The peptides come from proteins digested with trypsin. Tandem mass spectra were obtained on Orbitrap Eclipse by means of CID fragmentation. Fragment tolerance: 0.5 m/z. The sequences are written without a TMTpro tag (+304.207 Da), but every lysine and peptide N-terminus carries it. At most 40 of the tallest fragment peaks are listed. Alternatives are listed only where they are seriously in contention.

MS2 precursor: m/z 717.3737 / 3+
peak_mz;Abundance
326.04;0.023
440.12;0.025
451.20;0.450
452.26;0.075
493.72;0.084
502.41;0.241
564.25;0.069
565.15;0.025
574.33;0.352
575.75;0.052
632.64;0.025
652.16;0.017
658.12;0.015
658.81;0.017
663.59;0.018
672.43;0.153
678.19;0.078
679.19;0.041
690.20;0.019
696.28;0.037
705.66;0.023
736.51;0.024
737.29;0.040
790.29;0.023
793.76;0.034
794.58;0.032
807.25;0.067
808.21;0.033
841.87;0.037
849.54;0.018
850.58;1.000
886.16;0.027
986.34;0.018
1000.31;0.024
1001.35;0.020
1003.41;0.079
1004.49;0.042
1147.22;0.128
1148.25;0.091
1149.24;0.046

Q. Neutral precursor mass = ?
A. Applying (m/z − 1.00728) × 3 yields 2149.099 Da.

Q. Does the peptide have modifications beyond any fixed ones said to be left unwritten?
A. Yes (oxidation on M1 and oxidation on M7).

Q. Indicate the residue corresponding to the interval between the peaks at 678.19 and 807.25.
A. Here the gap is 129.06, a match for glutamate (E) with its residue mass of 129.04.

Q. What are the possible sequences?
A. M(+15.99)AEAYNM(+15.99)PVENIK [confident]

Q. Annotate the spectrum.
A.
- 451.20: y1+
- 564.25: y2+
- 678.19: y3+
- 807.25: y4+
- 1003.41: y6+
- 502.41: y6++
- 575.75: y7++
- 632.64: y8++
- 652.16: b3+
- 886.16: b5+
- 1000.31: b6+
- 1147.22: b7+
- 574.33: b7++
- 672.43: b9++
- 793.76: b11++
- 850.58: b12++
- 790.29: y4-NH3+
- 493.72: y6-NH3++ or y6-H2O++
- 452.26: y1+ M+1
- 679.19: y3+ M+1
- 808.21: y4+ M+1
- 1004.49: y6+ M+1
- 1148.25: b7+ M+1

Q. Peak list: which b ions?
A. b3, b5, b6, b7, b9, b11 and b12.

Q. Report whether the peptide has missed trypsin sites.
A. None were missed.

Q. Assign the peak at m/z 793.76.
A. m/z 793.76 corresponds to b11++, i.e. the first 11 residues (MAEAYNMPVEN), charge 2+.

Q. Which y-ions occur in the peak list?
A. y1, y2, y3, y4, y6, y7 and y8.